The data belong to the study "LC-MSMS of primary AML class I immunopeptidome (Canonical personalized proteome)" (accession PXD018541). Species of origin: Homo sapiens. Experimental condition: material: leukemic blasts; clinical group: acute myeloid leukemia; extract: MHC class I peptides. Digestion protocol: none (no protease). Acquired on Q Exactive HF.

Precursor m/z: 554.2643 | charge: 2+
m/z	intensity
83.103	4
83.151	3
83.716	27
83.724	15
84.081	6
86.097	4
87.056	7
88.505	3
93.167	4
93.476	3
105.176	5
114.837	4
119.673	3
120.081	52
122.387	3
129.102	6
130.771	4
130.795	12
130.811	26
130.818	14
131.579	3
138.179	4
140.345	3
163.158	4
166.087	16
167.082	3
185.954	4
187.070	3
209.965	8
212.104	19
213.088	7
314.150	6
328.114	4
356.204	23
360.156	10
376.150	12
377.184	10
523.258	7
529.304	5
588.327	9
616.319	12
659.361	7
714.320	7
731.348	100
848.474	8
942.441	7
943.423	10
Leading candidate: RAQPYDPNF 0.95
Mods: none; Formula: C50H70N14O15; Intensity explained: 56%; Observed mass: 1106.514 Da; Stretches of unproven order: R1-Q3, P4-Y5, P7-N8
Peak identities:
| m/z | ion |
|---|---|
| 87.056 | imm(N) |
| 120.081 | imm(F) |
| 166.087 | y(1) |
| 212.104 | internal PN |
| 213.088 | internal DP |
| 356.204 | b(3) |
| 360.156 | y(3)-NH3 |
| 376.150 | internal PYD |
| 377.184 | y(3) |
| 588.327 | a(5) |
| 616.319 | b(5) |
| 714.320 | b(6)-NH3 |
| 731.348 | b(6) |
| 942.441 | b(8) |